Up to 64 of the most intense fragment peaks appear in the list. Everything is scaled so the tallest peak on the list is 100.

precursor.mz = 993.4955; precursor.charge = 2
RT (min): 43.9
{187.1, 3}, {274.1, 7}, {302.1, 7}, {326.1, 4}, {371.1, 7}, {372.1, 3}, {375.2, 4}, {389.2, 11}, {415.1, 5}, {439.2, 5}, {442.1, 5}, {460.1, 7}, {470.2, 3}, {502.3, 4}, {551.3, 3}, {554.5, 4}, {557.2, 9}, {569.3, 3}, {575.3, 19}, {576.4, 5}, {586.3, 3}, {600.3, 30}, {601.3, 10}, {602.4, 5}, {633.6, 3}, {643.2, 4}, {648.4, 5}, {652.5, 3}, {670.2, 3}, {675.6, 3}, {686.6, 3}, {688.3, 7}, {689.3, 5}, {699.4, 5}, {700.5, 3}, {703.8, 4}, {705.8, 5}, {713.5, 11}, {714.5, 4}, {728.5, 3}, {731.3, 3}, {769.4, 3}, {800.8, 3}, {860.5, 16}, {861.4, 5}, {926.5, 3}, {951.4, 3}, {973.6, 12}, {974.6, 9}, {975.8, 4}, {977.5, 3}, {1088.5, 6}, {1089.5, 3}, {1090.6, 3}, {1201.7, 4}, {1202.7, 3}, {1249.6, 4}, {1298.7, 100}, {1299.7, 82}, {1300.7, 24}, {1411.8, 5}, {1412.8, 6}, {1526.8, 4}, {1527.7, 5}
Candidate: DADSADIPLDIFLPQAER - almost certain
Elemental formula: C87H136N22O31
Theoretical neutral mass: 1984.9742 Da
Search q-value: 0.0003
Measured neutral mass: 1984.976 Da
Stretches of unproven order: D1-A2, P14-Q15, A16-R18
Peak annotations: 187.1 = b2 | 274.1 = a3 | 302.1 = b3 | 371.1 = b4-H2O | 375.2 = y3 | 389.2 = b4 | 442.1 = b5-H2O | 460.1 = b5 | 557.2 = b6-H2O | 575.3 = b6 | 576.4 = b6 iso1 | 600.3 = y5 | 601.3 = y5 iso1 | 688.3 = b7 | 713.5 = y6 | 714.5 = y6 iso1 | 860.5 = y7 | 861.4 = y7 iso1 | 973.6 = y8 | 974.6 = y8 iso1 | 1088.5 = y9 | 1089.5 = y9 iso1 | 1201.7 = y10 | 1202.7 = y10 iso1 | 1298.7 = y11 | 1299.7 = y11 iso1 | 1411.8 = y12 | 1526.8 = y13

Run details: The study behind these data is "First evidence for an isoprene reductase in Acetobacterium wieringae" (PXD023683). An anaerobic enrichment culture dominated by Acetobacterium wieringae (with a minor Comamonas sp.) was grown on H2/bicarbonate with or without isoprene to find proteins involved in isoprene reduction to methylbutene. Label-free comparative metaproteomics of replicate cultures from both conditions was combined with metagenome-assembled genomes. Experimental condition: organism: enrichment culture (Acetobacterium wieringae and Comamonas sp.); material: cells; medium: H2/bicarbonate minimal medium; treatment: isoprene; time: 10 days. The protein sample was treated with trypsin for digestion. Peptides were fragmented with HCD and the spectra were recorded on Orbitrap Fusion Lumos. Fragment tolerance: 0.5 m/z.